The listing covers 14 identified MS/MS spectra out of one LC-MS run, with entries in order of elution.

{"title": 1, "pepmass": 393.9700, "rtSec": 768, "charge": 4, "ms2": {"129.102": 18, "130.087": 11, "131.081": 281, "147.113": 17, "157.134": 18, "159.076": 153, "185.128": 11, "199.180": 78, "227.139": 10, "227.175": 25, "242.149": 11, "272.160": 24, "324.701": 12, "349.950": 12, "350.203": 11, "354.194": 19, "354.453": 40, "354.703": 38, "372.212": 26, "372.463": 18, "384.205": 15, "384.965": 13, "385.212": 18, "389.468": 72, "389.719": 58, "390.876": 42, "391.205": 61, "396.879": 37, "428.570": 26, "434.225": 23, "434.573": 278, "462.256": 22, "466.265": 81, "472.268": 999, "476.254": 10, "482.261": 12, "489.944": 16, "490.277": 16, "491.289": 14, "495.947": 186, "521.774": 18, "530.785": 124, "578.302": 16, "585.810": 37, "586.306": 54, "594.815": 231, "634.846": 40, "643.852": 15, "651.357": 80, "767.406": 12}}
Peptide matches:
* SALIQHRPVHTGEK: 0.99
Fragment matches: y1-18 129.102 | y1-17 130.087 | a2 131.081 | y1 147.113 | internal-AL-28 157.134 | b2 159.076 | internal-AL 185.128 | internal-LI-28 199.180 | internal-LI 227.175 | internal-IQ 242.149 | b3 272.160 | y9^3 354.194 | y12^4 354.453 | y12^4 isotope 354.703 | y13^4 372.212 | y13^4 isotope 372.463 | y7^2 384.205 | precursor-18^4 389.468 | precursor-18^4 isotope 389.719 | y10^3 396.879 | y4 434.225 | y11^3 434.573 | y8^2 462.256 | y12^3 472.268 | b13^3 476.254 | y13^3 495.947 | y9^2 530.785 | y10-18^2 585.810 | y10-17^2 586.306 | y10^2 594.815 | y11^2 651.357 | y7 767.406

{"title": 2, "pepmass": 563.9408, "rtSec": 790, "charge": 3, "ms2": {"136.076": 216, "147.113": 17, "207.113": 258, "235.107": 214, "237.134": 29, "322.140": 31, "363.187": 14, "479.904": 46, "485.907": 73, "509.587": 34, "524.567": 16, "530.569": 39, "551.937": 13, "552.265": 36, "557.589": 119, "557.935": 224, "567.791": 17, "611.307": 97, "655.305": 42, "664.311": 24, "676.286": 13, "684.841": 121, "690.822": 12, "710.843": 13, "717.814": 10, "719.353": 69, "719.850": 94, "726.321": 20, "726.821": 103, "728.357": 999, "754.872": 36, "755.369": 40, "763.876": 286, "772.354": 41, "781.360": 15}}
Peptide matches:
* YASFSNHQRVHTDK: 0.99
Fragment matches: Y immonium 136.076 | y1 147.113 | a2 207.113 | b2 235.107 | internal-VH 237.134 | b3 322.140 | y3 363.187 | y12^3 485.907 | y13^3 509.587 | precursor-18^3 557.935 | y9^2 567.791 | y10^2 611.307 | b11^2 664.311 | y11^2 684.841 | y12-18^2 719.353 | y12-17^2 719.850 | y12^2 728.357 | y13-18^2 754.872 | y13-17^2 755.369 | y13^2 763.876 | b13^2 772.354

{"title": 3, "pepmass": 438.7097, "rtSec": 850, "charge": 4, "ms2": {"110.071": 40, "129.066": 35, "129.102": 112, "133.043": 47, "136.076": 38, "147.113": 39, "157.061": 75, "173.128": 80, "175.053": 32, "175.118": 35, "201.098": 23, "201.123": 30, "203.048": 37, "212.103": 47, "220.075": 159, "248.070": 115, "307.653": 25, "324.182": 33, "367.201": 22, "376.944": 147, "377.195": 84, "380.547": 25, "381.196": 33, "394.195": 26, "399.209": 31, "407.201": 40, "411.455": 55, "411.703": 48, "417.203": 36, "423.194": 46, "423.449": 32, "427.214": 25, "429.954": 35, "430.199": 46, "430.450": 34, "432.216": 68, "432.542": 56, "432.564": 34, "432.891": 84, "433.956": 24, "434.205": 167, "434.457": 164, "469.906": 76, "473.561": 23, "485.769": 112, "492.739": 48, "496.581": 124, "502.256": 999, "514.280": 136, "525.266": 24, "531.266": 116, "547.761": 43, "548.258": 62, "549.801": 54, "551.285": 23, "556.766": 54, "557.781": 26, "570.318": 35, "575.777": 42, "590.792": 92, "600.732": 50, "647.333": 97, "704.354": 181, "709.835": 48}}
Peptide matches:
* C[Carbamidomethyl]SPNIC[Carbamidomethyl]LRHSQHSR: 0.99
Fragment matches: H immonium 110.071 | a1 133.043 | y1 175.118 | internal-PN 212.103 | a2 220.075 | b2 248.070 | y5^2 307.653 | y12^4 376.944 | y12^4 isotope 377.195 | y3-18 381.196 | y9^3 394.195 | y3 399.209 | precursor-18^4 434.205 | precursor-17^4 434.457 | y11^3 469.906 | y12^3 502.256 | y13^3 531.266 | y9^2 590.792 | y10^2 647.333 | y11^2 704.354

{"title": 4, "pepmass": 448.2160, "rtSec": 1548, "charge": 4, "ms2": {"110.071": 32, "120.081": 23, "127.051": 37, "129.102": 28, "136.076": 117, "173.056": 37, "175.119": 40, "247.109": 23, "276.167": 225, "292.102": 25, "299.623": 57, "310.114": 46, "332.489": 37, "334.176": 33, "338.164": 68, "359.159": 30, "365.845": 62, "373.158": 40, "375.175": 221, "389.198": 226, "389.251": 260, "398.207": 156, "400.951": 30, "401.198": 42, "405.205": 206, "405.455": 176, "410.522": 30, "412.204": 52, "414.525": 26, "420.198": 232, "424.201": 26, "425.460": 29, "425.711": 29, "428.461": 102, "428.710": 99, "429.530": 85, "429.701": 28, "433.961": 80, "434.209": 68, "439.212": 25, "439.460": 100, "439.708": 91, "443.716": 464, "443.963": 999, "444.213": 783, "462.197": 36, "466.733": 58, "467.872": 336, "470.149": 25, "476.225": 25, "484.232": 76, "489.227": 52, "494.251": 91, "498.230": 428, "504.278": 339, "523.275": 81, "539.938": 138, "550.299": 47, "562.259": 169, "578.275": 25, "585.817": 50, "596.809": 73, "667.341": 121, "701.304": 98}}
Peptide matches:
* GDHC[Carbamidomethyl]KFLHQYDLTR: 0.99
Fragment matches: H immonium 110.071 | F immonium 120.081 | Y immonium 136.076 | b2 173.056 | y1 175.119 | y2 276.167 | b3-18 292.102 | b5^2 299.623 | b3 310.114 | b8^3 332.489 | y5^2 334.176 | b6^2 373.158 | b9^3 375.175 | y6-18^2 389.198 | y3 389.251 | y6^2 398.207 | y12^4 405.205 | y12^4 isotope 405.455 | b10^3 429.530 | b7^2 429.701 | y13^4 433.961 | y13^4 isotope 434.209 | precursor-18^4 443.716 | precursor-17^4 443.963 | precursor-17^4 isotope 444.213 | y7^2 466.733 | b11^3 467.872 | b4 470.149 | b8-18^2 489.227 | y11^3 494.251 | b8^2 498.230 | y4 504.278 | y8^2 523.275 | y12^3 539.938 | b9^2 562.259 | y13^3 578.275 | y9^2 596.809 | y5 667.341 | b11^2 701.304

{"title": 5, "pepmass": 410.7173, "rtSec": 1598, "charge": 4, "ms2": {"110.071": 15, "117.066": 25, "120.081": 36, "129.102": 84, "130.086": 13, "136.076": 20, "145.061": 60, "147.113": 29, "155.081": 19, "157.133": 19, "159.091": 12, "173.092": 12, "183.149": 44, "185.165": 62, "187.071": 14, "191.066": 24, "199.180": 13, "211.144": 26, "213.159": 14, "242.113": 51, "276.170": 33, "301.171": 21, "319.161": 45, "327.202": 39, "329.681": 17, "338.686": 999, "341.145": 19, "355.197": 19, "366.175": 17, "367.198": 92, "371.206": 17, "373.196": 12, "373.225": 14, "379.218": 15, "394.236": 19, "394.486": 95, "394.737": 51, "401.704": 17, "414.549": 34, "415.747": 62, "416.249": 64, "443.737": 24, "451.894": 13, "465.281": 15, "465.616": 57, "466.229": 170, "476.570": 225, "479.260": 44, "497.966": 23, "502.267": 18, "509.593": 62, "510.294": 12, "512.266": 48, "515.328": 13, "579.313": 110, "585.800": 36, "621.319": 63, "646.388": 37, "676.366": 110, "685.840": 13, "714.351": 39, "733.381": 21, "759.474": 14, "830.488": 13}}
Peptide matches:
* LVGEAFHC[Carbamidomethyl]RLQGPR: 0.99
Fragment matches: H immonium 110.071 | F immonium 120.081 | a2 185.165 | b2 213.159 | y10^3 414.549 | y7^2 443.737 | y12^3 476.570 | y13^3 509.593 | y8^2 512.266 | y9^2 585.800 | y10^2 621.319 | y11^2 685.840 | y12^2 714.351

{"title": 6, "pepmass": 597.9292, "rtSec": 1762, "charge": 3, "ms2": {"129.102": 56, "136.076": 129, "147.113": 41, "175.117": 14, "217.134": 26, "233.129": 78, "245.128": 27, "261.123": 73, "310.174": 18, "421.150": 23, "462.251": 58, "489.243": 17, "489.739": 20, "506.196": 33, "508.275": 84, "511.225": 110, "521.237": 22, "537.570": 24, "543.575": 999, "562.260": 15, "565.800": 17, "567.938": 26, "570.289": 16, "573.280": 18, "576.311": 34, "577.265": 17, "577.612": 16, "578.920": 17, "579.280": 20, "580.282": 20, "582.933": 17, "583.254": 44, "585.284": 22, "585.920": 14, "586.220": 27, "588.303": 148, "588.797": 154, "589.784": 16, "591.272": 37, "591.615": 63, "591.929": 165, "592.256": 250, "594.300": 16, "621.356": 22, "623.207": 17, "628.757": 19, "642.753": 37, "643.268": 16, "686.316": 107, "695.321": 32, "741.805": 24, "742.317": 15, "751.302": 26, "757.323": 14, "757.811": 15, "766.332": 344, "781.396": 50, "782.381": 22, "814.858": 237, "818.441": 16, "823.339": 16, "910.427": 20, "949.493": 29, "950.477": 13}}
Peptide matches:
* YPC[Carbamidomethyl]SDKMEC[Carbamidomethyl]LPTYK: 0.99
Fragment matches: y1-18 129.102 | Y immonium 136.076 | y1 147.113 | a2 233.129 | b2 261.123 | y2 310.174 | b3 421.150 | b8^2 506.196 | y4 508.275 | y12^3 511.225 | y8^2 521.237 | y13^3 543.575 | y9^2 585.284 | b9^2 586.220 | precursor-18^3 591.929 | precursor-17^3 592.256 | y5 621.356 | b5 623.207 | b10^2 642.753 | y11^2 686.316 | b12^2 741.805 | b6 751.302 | y12-18^2 757.323 | y12-17^2 757.811 | y12^2 766.332 | y6 781.396 | y13^2 814.858 | b13^2 823.339 | y7 910.427

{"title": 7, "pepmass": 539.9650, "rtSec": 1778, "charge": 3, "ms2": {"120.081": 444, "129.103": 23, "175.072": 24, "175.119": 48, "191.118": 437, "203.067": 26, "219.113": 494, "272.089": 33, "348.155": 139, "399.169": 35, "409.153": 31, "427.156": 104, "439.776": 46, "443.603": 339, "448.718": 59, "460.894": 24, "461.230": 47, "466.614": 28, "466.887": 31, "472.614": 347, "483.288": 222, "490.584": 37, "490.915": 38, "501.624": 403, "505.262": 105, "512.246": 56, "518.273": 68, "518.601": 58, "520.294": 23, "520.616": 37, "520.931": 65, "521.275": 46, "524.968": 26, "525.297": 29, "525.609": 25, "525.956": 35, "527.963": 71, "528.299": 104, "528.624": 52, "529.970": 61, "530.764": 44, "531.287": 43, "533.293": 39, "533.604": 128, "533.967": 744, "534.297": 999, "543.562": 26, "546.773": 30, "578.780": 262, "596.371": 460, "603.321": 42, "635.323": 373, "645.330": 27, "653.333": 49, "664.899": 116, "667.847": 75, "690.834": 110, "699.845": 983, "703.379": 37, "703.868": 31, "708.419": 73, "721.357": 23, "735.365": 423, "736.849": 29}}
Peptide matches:
* DSSHLLSPLRLHSR: 0.90
Fragment matches: a2 175.072 | y1 175.119 | b2 203.067 | b3-18 272.089 | b4-18 409.153 | b4 427.156 | y7^2 439.776 | y11^3 443.603 | y12^3 472.614 | y8^2 483.288 | y13^3 501.624 | precursor-18^3 533.967 | precursor-17^3 534.297 | y10^2 596.371 | b6-18 635.323 | b6 653.333 | y11^2 664.899 | y12^2 708.419

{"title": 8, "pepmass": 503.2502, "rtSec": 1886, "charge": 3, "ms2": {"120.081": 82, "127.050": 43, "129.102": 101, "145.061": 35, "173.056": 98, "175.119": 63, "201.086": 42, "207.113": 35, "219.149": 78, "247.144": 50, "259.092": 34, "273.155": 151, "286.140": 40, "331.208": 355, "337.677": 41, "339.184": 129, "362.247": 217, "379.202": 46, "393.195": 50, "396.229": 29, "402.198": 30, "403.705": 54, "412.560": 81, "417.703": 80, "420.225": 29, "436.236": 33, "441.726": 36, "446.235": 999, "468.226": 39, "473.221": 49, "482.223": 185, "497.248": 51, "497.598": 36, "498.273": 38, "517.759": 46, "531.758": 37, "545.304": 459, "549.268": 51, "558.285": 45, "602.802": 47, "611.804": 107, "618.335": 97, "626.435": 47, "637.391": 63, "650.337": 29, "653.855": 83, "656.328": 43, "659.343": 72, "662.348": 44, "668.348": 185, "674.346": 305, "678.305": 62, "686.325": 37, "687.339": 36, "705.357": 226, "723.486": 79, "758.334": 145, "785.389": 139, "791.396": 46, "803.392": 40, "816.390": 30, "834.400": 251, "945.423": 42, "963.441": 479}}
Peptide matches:
* GDLKSGFEEVDGVR: 0.99
Fragment matches: F immonium 120.081 | a2 145.061 | b2 173.056 | y1 175.119 | internal-EE 259.092 | y5^2 273.155 | b3 286.140 | y3 331.208 | y6^2 337.677 | y7-18^2 393.195 | y7^2 402.198 | b8^2 417.703 | internal-KSGF 420.225 | y4 446.235 | b9-18^2 473.221 | b9^2 482.223 | precursor-18^3 497.248 | b10^2 531.758 | y5 545.304 | b6 558.285 | y11-18^2 602.802 | y11^2 611.804 | y12-18^2 659.343 | y12^2 668.348 | y6 674.346 | b7-18 687.339 | b7 705.357 | y7 803.392 | b8-18 816.390 | b8 834.400 | b9-18 945.423 | b9 963.441

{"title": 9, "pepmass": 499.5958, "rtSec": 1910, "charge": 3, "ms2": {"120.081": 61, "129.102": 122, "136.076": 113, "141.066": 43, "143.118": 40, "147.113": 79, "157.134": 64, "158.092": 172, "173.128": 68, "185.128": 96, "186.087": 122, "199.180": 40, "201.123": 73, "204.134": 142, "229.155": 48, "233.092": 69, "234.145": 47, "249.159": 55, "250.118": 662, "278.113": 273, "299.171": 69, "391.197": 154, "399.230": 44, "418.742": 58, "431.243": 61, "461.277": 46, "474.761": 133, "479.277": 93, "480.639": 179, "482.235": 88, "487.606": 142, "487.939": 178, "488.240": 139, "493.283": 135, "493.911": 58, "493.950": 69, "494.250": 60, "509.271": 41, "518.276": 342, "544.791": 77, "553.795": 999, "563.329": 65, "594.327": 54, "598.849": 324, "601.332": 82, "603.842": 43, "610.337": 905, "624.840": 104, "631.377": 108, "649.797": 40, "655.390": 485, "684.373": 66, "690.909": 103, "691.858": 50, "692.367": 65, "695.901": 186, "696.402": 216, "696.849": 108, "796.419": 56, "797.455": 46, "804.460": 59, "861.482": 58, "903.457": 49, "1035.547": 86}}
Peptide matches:
* NYIASSGPLFKDGK: 0.99
Fragment matches: F immonium 120.081 | y1-18 129.102 | Y immonium 136.076 | y1 147.113 | internal-IA-28 157.134 | internal-IA 185.128 | y2 204.134 | a2 250.118 | b2 278.113 | b3 391.197 | y8^2 431.243 | y9^2 474.761 | y10-18^2 509.271 | y10^2 518.276 | y11-18^2 544.791 | y11^2 553.795 | y5 594.327 | y12-18^2 601.332 | y12^2 610.337 | y7 804.460 | y8 861.482 | b9 903.457 | y10 1035.547

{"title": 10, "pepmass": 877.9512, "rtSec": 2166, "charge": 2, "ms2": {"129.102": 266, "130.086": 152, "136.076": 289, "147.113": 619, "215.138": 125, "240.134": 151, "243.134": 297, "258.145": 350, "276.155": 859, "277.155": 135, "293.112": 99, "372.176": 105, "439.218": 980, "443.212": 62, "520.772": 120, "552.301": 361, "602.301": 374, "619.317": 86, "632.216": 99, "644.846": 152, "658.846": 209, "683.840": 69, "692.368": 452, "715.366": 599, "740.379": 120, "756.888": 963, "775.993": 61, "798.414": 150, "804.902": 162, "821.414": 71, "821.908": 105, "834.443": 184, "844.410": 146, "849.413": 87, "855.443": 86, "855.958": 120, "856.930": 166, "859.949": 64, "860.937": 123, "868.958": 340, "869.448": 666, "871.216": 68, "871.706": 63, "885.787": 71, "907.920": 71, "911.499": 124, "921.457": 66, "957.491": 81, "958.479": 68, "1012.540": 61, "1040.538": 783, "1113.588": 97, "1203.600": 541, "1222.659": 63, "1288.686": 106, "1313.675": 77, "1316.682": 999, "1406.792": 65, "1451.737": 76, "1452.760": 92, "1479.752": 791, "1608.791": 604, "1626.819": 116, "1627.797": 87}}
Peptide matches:
* LEEAAQRLEYLYEK: 0.99
Fragment matches: y1-18 129.102 | y1-17 130.086 | Y immonium 136.076 | y1 147.113 | a2 215.138 | b2 243.134 | y2-18 258.145 | y2 276.155 | internal-YL 277.155 | internal-EY 293.112 | b3 372.176 | y3 439.218 | b4 443.212 | b9^2 520.772 | y4 552.301 | b10^2 602.301 | b11^2 658.846 | y11^2 692.368 | y5 715.366 | b12^2 740.379 | y12^2 756.888 | b7 798.414 | b13^2 804.902 | y13^2 821.414 | y13^2 isotope 821.908 | y6 844.410 | precursor-17^2 869.448 | b8 911.499 | y7 957.491 | a9 1012.540 | b9 1040.538 | y8 1113.588 | b10 1203.600 | a11 1288.686 | b11 1316.682 | b12 1479.752 | b13 1608.791

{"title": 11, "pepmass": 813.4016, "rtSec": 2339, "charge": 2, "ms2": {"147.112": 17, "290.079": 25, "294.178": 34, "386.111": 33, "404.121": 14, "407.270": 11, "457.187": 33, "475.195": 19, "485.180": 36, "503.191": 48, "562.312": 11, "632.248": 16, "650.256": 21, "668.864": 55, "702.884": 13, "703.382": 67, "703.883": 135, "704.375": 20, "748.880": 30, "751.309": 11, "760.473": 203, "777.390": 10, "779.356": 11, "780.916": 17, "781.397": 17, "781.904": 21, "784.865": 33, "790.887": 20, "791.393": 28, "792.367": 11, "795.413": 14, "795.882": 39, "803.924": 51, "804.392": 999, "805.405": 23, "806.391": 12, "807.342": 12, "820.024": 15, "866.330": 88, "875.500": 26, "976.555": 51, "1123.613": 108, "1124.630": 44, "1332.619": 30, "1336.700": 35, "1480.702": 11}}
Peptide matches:
* EC[Carbamidomethyl]GGVFTDPKQIFK: 0.99
Fragment matches: y1 147.112 | b2 290.079 | y2 294.178 | b4-18 386.111 | b4 404.121 | y3 407.270 | a5 475.195 | b5-18 485.180 | b5 503.191 | y9^2 562.312 | b6-18 632.248 | b6 650.256 | y12^2 668.864 | y13^2 748.880 | b7 751.309 | y6 760.473 | precursor-18^2 804.392 | b8 866.330 | y7 875.500 | y8 976.555 | y9 1123.613 | b12 1332.619 | y12 1336.700

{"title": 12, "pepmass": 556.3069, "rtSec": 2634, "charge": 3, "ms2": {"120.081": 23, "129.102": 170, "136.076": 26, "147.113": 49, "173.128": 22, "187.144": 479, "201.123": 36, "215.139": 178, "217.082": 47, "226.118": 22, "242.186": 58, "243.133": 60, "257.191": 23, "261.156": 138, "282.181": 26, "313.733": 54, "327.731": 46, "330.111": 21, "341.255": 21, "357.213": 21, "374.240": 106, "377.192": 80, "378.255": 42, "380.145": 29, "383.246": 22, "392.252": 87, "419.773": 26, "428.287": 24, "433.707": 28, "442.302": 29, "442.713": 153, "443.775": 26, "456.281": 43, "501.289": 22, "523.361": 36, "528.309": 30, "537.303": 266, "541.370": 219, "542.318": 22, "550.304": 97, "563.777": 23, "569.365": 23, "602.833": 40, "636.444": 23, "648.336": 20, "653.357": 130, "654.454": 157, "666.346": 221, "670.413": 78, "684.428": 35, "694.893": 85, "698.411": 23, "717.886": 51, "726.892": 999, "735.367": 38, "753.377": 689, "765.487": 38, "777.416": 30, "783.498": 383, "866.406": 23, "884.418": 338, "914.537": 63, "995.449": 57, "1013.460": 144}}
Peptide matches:
* IKVTVLEMSEYLNK: 0.99
Fragment matches: y1-18 129.102 | Y immonium 136.076 | y1 147.113 | internal-VT-28 173.128 | internal-VT 201.123 | internal-LE-28 215.139 | internal-SE 217.082 | b2 242.186 | internal-LE 243.133 | y2 261.156 | b6^2 327.731 | b3 341.255 | y3-17 357.213 | y3 374.240 | y6^2 377.192 | internal-SEY 380.145 | b7-18^2 383.246 | b7^2 392.252 | internal-KVTV 428.287 | y7-18^2 433.707 | b4 442.302 | y7^2 442.713 | b9^2 501.289 | b5-18 523.361 | y4 537.303 | b5 541.370 | precursor-18^3 550.304 | y9^2 563.777 | b6-18 636.444 | y5-18 648.336 | b6 654.454 | y5 666.346 | y6-18 735.367 | y6 753.377 | b7-18 765.487 | y13^2 777.416 | b7 783.498 | y7-18 866.406 | y7 884.418 | b8 914.537 | y8-18 995.449 | y8 1013.460

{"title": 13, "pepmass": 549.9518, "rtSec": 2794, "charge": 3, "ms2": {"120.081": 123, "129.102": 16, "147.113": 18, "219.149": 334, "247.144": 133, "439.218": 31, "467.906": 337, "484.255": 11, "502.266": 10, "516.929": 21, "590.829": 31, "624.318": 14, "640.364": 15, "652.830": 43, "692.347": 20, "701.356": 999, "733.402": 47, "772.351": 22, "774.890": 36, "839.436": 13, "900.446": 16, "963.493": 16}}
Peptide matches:
* VFPGFSIKAFDYEK: 0.99
Fragment matches: F immonium 120.081 | y1-18 129.102 | y1 147.113 | a2 219.149 | b2 247.144 | y3 439.218 | y12^3 467.906 | internal-PGFSI 502.266 | y13^3 516.929 | y10^2 624.318 | y11^2 652.830 | y12-18^2 692.347 | y12^2 701.356 | y6 772.351 | y13^2 774.890 | y7 900.446

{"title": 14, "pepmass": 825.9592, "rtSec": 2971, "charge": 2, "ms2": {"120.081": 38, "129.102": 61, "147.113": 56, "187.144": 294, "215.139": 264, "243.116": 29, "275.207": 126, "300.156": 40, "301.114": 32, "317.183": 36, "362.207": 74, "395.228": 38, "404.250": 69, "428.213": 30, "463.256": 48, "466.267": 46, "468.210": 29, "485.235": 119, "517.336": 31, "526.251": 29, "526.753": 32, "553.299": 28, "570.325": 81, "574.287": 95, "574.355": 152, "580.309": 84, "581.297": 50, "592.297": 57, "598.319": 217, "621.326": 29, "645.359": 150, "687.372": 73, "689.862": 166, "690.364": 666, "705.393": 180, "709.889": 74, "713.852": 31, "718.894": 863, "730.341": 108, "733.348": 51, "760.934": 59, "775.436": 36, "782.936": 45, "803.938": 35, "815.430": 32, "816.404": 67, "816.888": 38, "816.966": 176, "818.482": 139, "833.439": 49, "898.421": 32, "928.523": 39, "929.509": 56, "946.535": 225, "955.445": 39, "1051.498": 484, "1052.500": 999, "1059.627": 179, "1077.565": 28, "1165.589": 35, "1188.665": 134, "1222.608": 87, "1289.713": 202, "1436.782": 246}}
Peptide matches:
* TIFTELQLMGLEKK: 0.99
Fragment matches: F immonium 120.081 | y1-18 129.102 | y1 147.113 | a2 187.144 | b2 215.139 | y2 275.207 | internal-GLE 300.156 | b3 362.207 | y3 404.250 | b4 463.256 | y4 517.336 | b5-18 574.287 | y5 574.355 | b5 592.297 | y11^2 645.359 | b6-18 687.372 | y12-18^2 709.889 | y12^2 718.894 | y13^2 775.436 | b7-18 815.430 | y7 818.482 | b7 833.439 | y9 1059.627 | b9 1077.565 | y10 1188.665 | y11 1289.713 | y12 1436.782

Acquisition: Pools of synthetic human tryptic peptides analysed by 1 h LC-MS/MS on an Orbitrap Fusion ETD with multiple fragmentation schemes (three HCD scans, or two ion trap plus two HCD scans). Recorded for this sample: run type: standard. Frag. method: HCD. The sample consists of synthetic peptides.